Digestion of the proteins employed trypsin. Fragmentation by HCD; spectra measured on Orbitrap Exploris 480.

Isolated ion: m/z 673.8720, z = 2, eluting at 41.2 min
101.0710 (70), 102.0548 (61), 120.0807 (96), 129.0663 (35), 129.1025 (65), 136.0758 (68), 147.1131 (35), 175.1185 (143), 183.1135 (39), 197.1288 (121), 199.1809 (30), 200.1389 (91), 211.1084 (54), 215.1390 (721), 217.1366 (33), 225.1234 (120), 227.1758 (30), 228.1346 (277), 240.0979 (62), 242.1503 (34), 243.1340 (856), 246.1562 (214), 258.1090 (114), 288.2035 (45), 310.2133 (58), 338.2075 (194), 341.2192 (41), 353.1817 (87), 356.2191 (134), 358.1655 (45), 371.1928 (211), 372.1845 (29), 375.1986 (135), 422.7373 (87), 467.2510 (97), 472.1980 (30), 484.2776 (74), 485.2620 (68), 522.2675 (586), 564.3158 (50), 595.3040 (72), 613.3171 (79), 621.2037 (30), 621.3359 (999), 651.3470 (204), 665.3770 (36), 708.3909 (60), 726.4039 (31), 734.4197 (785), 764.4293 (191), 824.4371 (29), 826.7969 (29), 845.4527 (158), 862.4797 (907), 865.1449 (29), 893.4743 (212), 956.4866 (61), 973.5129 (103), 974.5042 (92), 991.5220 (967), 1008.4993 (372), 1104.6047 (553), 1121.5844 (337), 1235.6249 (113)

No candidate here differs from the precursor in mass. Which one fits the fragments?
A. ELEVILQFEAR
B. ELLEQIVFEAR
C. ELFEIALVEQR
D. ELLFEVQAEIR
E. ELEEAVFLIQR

B, that is, ELLEQIVFEAR.

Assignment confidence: 99%
Marked peaks:
101.07,Q immonium
102.05,a1
120.08,F immonium
175.12,y1
199.18,internal LL-CO
215.14,a2
225.12,b2-H2O
227.18,internal LL
240.10,internal EQ-H2O
242.15,internal QI
243.13,b2
246.16,y2
258.11,internal EQ
338.21,b3-H2O
341.22,internal QIV
353.18,internal LEQ-H2O
356.22,b3
371.19,internal LEQ
375.20,y3
422.74,y7-H2O 2+
467.25,b4-H2O
484.28,internal LLEQ
485.26,b4
522.27,y4
595.30,b5-H2O
613.32,b5
621.34,y5
708.39,b6-H2O
726.40,b6
734.42,y6
845.45,y7-NH3
862.48,y7
973.51,y8-H2O
991.52,y8
1104.60,y9